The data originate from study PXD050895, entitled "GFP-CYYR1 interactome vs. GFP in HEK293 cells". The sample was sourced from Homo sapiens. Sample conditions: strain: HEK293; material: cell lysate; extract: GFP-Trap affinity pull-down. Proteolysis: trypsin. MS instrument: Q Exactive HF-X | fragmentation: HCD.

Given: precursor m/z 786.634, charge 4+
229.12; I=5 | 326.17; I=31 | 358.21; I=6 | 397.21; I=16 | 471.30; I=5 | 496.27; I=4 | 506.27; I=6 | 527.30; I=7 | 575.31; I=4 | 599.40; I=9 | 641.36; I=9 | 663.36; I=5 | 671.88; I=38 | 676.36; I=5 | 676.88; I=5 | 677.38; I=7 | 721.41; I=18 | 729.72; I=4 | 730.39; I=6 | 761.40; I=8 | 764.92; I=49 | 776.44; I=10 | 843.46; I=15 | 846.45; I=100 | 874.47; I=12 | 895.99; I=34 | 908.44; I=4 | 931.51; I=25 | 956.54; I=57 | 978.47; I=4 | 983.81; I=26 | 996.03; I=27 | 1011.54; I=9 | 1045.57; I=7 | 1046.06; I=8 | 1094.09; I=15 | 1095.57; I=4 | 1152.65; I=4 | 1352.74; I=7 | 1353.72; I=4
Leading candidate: GHPEFSTNRQQDAQEFFLHLINMVER
Chance of being right: 60%
Measured neutral mass: 3142.507 Da
Fragment assignments:
  506.27 y_8++
  761.40 y_6
  874.47 y_7
  908.44 y_22+++
  983.81 y_24+++
  1011.54 y_8
Probably co-isolated: DLEKPFLLPVEAVYSVPGRGTVVTGTLER [z=4] - b_2 229.12, y_5 575.31, y_6 676.36, b_7 843.46, b_8 956.54, b_12 1352.74